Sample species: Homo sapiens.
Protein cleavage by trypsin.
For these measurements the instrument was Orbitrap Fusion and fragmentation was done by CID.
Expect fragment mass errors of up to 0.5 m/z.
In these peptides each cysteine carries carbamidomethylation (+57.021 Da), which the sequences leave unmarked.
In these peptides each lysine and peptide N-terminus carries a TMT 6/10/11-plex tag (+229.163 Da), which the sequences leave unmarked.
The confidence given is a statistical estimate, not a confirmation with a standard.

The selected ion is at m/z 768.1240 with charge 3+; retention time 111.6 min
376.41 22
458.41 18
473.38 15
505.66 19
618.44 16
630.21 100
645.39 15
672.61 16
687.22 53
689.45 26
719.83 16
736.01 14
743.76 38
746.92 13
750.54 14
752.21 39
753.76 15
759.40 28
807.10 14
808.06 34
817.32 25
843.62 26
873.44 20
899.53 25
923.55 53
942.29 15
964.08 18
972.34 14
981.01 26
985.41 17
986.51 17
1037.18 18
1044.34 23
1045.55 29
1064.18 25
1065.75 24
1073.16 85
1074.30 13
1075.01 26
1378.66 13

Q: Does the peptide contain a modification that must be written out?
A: No, none.

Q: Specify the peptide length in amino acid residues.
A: Number of residues: 14.

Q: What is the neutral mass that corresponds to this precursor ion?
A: The expression (m/z − 1.00728) × 3 evaluates to 2301.350 Da.

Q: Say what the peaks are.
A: b(7)++ = 630.21 | b(8)++ = 687.22 | b(9)++ = 743.76 | y(4) = 689.45 | y(13)++ = 981.01 | y(5) = 817.32 | b(12)++ = 899.53 | y(1) = 376.41 | b(13)++ = 964.08 | b(2) = 458.41 | y(3) = 618.44 | b(4) = 672.61

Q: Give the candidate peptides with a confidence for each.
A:
1. IDTLKNDNIQALEK [near certain, 99%]

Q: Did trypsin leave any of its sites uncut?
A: Yes, 1; the enzyme did not cut after K5.